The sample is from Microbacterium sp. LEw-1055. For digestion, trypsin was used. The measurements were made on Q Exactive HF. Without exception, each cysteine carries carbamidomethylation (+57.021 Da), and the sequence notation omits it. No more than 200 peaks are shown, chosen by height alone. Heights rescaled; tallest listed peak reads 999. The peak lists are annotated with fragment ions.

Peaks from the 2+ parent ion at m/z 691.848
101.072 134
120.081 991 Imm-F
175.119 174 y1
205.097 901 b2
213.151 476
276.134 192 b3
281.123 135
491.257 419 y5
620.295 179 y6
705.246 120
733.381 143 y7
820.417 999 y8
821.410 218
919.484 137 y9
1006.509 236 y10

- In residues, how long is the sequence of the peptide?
  It has 14 residues.

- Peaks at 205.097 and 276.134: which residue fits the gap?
  The residue mass of alanine (A) is 71.037, which matches the gap of 71.037.

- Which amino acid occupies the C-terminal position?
  R, that is, arginine.

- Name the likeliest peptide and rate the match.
  FGATSVSLEASTGR - 0.99

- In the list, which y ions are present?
  y1, y5, y6, y7, y8, y9 and y10.